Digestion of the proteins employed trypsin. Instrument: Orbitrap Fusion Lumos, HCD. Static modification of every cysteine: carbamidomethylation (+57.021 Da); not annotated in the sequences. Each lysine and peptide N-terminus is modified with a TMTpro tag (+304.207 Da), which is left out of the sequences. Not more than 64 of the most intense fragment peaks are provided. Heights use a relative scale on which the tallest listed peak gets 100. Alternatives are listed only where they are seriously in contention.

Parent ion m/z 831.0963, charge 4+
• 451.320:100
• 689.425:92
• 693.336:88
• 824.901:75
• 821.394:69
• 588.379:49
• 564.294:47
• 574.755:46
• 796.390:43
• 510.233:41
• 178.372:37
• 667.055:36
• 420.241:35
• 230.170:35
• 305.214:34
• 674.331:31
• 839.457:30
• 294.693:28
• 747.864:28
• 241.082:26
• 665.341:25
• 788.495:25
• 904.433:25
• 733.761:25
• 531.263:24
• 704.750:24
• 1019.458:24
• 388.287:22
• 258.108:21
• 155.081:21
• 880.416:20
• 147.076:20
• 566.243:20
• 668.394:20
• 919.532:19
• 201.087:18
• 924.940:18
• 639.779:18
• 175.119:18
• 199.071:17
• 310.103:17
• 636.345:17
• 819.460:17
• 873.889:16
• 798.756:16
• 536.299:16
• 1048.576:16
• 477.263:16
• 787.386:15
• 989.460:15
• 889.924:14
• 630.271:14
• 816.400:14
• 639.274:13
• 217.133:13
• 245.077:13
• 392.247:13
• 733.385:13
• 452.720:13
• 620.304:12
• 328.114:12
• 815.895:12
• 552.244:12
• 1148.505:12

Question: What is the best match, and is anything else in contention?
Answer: DGSEQT[+79.9663]DEEAEGPFS[+79.9663]DDEMVTHK
Assignment confidence: 99%

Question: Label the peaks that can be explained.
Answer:
- y1, 451.320
- y3, 689.425
- b4, 693.336
- y12-98^2, 824.901
- b5, 821.394
- y2, 588.379
- b3, 564.294
- y11-98^2, 796.390
- b1, 420.241
- tag ion, 305.214
- y9-98^2, 674.331
- y2^2, 294.693
- y10-98^2, 747.864
- a4, 665.341
- y4, 788.495
- b6-98, 904.433
- b7-98, 1019.458
- int EQ, 258.108
- int GP, 155.081
- y5, 919.532
- int EA, 201.087
- y14-98^2, 924.940
- y12^2, 873.889
- a3, 536.299
- y6, 1048.576
- b2, 477.263
- y15-98^2, 989.460
- int DE, 245.077
- a1, 392.247
- b8-98, 1148.505